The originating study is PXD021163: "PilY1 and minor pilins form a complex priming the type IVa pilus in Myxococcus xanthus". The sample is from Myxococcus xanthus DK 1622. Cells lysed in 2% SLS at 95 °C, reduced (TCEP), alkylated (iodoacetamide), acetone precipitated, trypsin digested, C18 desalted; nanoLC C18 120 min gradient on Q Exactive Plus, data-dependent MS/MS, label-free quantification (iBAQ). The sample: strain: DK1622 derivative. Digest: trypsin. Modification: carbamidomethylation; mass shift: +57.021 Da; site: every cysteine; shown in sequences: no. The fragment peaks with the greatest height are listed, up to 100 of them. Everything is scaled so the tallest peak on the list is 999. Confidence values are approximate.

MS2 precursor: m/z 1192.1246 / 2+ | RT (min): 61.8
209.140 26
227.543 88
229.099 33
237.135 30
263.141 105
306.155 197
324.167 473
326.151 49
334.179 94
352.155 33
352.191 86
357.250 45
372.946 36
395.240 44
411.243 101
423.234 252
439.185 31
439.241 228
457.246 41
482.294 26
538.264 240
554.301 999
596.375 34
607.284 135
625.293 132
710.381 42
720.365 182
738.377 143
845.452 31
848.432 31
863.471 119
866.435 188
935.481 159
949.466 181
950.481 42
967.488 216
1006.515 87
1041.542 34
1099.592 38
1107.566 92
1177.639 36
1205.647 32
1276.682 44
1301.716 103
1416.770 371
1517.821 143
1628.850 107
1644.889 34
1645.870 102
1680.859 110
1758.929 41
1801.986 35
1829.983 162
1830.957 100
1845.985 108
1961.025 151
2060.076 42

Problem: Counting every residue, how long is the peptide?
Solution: 22 amino acid residues.

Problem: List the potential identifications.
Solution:
1. VSHVDSLQTPLVTAPFHPPMLP (prob. 99%)

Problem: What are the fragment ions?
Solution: 209.14 [int(HV-CO)], 229.10 [int(PM)], 237.14 [int(HV)], 306.16 [b3-H2O], 324.17 [b3], 326.15 [int(PPM)], 395.24 [a4], 423.23 [b4], 457.25 [y4], 482.29 [int(PLVTA)], 538.26 [b5], 554.30 [y5], 607.28 [b6-H2O], 625.29 [b6], 710.38 [a7], 720.37 [b7-H2O], 738.38 [b7], 848.43 [b8-H2O], 866.44 [b8], 935.48 [y8], 949.47 [b9-H2O], 967.49 [b9], 1006.52 [y9], 1107.57 [y10], 1177.64 [b11], 1276.68 [b12], 1301.72 [y12-H2O], 1416.77 [y13], 1517.82 [y14], 1628.85 [y15-NH3], 1645.87 [y15], 1758.93 [y16], 1829.98 [b17], 1845.99 [y17], 1961.03 [y18], 2060.08 [y19]

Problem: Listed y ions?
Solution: y4, y5, y8, y9, y10, y13, y14, y15, y16, y17, y18 and y19.